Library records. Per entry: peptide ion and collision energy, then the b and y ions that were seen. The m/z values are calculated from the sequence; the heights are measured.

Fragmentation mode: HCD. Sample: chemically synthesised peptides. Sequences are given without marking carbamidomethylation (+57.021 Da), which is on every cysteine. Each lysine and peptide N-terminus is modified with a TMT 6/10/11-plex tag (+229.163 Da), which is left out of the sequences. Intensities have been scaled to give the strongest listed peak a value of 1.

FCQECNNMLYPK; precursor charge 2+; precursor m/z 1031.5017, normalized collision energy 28
376.276 ... 0.07 [y(1)]
377.239 ... 0.06 [b(1)]
473.328 ... 1.00 [y(2)]
537.269 ... 0.05 [b(2)]
636.392 ... 0.22 [y(3)]
665.328 ... 0.04 [b(3)]
749.476 ... 0.06 [y(4)]
794.370 ... 0.06 [b(4)]
880.516 ... 0.04 [y(5)]
954.401 ... 0.03 [b(5)]
994.559 ... 0.03 [y(6)]
1068.444 ... 0.03 [b(6)]
1108.602 ... 0.02 [y(7)]
1182.487 ... 0.04 [b(7)]
1268.633 ... 0.02 [y(8)]
1313.527 ... 0.11 [b(8)]
1397.675 ... 0.02 [y(9)]
1426.611 ... 0.19 [b(9)]
1589.675 ... 0.24 [b(10)]

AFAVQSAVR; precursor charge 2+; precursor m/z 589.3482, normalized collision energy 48
175.119 ... 0.78 [y(1)]
274.187 ... 0.06 [y(2)]
301.207 ... 0.40 [b(1)]
345.224 ... 0.06 [y(3)]
432.257 ... 0.09 [y(4)]
448.276 ... 0.47 [b(2)]
519.313 ... 1.00 [b(3)]
560.315 ... 0.06 [y(5)]
618.381 ... 0.50 [b(4)]
659.383 ... 0.04 [y(6)]
730.421 ... 0.06 [y(7)]
746.440 ... 0.18 [b(5)]
833.472 ... 0.06 [b(6)]
877.489 ... 0.05 [y(8)]

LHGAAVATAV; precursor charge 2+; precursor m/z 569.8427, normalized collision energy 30
118.086 ... 0.04 [y(1)]
189.123 ... 0.13 [y(2)]
290.171 ... 0.07 [y(3)]
340.208 ... 1.00 [b(5) 2+]
343.254 ... 0.02 [b(1)]
361.208 ... 0.04 [y(4)]
389.742 ... 0.87 [b(6) 2+]
425.261 ... 0.67 [b(7) 2+]
475.785 ... 0.26 [b(8) 2+]
480.313 ... 0.06 [b(2)]
511.303 ... 0.09 [b(9) 2+]
537.335 ... 0.02 [b(3)]
608.372 ... 0.09 [b(4)]
679.409 ... 0.26 [b(5)]
778.477 ... 0.24 [b(6)]
849.514 ... 0.22 [b(7)]
950.562 ... 0.04 [b(8)]

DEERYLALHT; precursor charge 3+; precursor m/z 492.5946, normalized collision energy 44
120.066 ... 0.11 [y(1)]
257.124 ... 0.17 [y(2)]
345.197 ... 0.39 [b(1)]
380.195 ... 1.00 [b(4) 2+]
441.246 ... 0.01 [y(4)]
461.727 ... 0.49 [b(5) 2+]
474.240 ... 0.33 [b(2)]
518.269 ... 0.90 [b(6) 2+]
553.788 ... 0.74 [b(7) 2+]
603.282 ... 0.21 [b(3)]
610.330 ... 0.07 [b(8) 2+]
759.383 ... 0.03 [b(4)]
922.447 ... 0.06 [b(5)]
1035.531 ... 0.11 [b(6)]
1106.568 ... 0.07 [b(7)]

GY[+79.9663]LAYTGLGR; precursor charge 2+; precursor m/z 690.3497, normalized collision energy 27
175.119 ... 1.00 [y(1)]
232.140 ... 0.76 [y(2)]
287.192 ... 0.23 [b(1)]
345.224 ... 0.27 [y(3)]
402.246 ... 0.98 [y(4)]
503.294 ... 0.89 [y(5)]
530.221 ... 0.21 [b(2)]
643.305 ... 0.19 [b(3)]
666.357 ... 0.31 [y(6)]
714.343 ... 0.45 [b(4)]
737.394 ... 0.15 [y(7)]
850.478 ... 0.09 [y(8)]
877.406 ... 0.57 [b(5)]
978.453 ... 0.14 [b(6)]
1035.475 ... 0.20 [b(7)]
1093.508 ... 0.05 [y(9)]
1148.559 ... 0.28 [b(8)]
1205.581 ... 0.27 [b(9)]